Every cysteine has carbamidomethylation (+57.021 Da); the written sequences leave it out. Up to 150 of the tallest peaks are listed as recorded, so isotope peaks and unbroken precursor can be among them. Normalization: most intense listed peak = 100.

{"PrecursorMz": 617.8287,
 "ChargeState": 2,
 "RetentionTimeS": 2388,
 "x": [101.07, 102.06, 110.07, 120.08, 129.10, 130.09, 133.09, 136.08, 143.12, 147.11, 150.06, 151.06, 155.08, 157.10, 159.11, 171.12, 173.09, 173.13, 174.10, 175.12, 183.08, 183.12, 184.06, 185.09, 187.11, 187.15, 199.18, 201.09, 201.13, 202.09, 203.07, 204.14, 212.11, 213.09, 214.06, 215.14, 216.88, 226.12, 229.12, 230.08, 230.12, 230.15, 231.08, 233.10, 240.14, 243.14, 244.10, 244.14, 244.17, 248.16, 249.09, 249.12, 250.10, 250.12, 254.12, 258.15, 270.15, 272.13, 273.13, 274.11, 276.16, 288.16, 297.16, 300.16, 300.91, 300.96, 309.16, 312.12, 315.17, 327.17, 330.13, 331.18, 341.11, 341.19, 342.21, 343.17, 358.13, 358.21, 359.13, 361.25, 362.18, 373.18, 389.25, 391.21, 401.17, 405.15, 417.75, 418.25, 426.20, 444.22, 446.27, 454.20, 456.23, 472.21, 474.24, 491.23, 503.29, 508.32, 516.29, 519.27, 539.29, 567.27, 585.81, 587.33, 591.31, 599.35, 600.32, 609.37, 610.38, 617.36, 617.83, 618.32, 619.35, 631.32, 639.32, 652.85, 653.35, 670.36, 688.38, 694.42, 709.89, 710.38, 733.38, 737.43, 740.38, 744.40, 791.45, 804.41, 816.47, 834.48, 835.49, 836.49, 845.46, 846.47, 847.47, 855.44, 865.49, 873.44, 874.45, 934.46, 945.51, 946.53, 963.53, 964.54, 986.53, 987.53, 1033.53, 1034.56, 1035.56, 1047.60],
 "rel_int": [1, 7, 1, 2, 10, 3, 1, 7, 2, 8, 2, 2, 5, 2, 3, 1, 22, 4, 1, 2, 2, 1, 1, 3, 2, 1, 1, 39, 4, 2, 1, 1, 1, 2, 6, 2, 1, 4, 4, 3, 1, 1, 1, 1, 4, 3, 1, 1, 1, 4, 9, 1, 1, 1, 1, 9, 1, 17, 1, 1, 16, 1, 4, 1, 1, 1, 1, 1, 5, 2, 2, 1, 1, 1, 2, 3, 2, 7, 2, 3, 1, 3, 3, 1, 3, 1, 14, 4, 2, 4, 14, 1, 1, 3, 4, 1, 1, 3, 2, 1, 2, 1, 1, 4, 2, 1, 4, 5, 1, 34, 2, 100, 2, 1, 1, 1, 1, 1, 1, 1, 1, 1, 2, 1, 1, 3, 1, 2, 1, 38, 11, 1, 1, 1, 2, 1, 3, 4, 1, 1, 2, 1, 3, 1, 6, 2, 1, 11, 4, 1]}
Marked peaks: 147.11 (y1+ +K), 248.16 (y2+ +T), 361.25 (y3+ +I), 508.32 (y4+ +F), 609.37 (y5+ +T), 737.43 (y6+ +Q), 834.48 (y7+ +P), 417.75 (y7++), 963.53 (y8+ +E), 1034.56 (y9+ +A), 201.09 (b2+ +AE), 272.13 (b3+ +A), 401.17 (b4+ +E), 129.10 (y1-H2O+), 130.09 (y1-NH3+), 230.15 (y2-H2O+), 816.47 (y7-H2O+), 945.51 (y8-H2O+), 183.08 (b2-H2O+), 254.12 (b3-H2O+), 173.09 (a2+), 244.14 (a3+), 373.18 (a4+), 617.83 (parent++), 187.15 (int(IT-CO)), 215.14 (int(IT)), 226.12 (int(PQ)), 309.16 (int(PQT-H2O)), 312.12 (int(EAE-H2O)), 327.17 (int(PQT)), 330.13 (int(EAE)), 426.20 (int(AEPQ)), 474.24 (int(PQTF)), 587.33 (int(PQTFI)), 688.38 (int(PQTFIT)), 101.07 (Q immonium), 102.06 (E immonium), 120.08 (F immonium), 174.10 (a2+ M+1), 202.09 (b2+ M+1), 273.13 (b3+ M+1), 418.25 (y7++ M+1), 610.38 (y5+ M+1), 835.49 (y7+ M+1), 836.49 (y7+ M+2), 964.54 (y8+ M+1), 1035.56 (y9+ M+1)
Candidate peptides:
#1 AEAEPQTFITK, 0.99
Mods: none
Monoisotopic mass: 1233.6241 Da
Mass error: +15.2 ppm
Share of listed intensity explained: 41%
Bonds covered: 9 of 10
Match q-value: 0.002
From protein: Cellulose biosynthesis cyclic di-GMP-binding regulatory protein BcsB (RAK27_11115, A0AAW9K010)
Position in protein: 25-35
Cleavage: one end was not made by the enzyme

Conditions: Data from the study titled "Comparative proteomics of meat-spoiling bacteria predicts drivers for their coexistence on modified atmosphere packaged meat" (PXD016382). Sample details: material: bacterial cells; medium: meat simulation medium; time: exponential growth phase. The sample was digested using trypsin. Precursors were fragmented using HCD; instrument: Q Exactive HF-X.